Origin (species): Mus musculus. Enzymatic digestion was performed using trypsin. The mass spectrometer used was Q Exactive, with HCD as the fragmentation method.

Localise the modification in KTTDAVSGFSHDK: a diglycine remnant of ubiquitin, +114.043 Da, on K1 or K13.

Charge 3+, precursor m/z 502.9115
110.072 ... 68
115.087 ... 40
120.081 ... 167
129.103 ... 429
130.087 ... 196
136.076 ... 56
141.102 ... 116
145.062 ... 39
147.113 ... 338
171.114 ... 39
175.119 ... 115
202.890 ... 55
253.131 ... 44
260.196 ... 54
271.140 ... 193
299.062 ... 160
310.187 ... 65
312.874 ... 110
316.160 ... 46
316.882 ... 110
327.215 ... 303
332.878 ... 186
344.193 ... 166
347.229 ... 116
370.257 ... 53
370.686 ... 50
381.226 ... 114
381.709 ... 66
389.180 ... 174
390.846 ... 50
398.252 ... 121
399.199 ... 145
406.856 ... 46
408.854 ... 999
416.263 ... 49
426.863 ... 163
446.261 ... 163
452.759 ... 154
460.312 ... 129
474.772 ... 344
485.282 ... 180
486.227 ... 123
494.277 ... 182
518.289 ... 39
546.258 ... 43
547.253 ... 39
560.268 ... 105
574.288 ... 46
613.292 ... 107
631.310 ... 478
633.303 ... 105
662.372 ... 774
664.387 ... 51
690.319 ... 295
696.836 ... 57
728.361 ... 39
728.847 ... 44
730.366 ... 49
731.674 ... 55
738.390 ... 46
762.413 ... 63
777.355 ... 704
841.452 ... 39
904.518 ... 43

On the basis of y(1) at 147.113, b(5) at 631.310 and y(7) at 777.355, the site that fits is K1, not K13. Modified at K1: K(+114.04)TTDAVSGFSHDK.

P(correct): 0.99
Peaks accounted for:
y(1)	147.113
y(3)	399.199
y(4)	486.227
y(5)	633.303
y(6)	690.319
y(7)	777.355
y(7)++	389.180
b(2)	344.193
b(4)	560.268
b(5)	631.310
b(5)++	316.160
b(6)	730.366
y(1)-H2O	129.103
y(1)-NH3	130.087
b(5)-H2O	613.292
b(10)-NH3++	546.258
imm. H	110.072
imm. F	120.081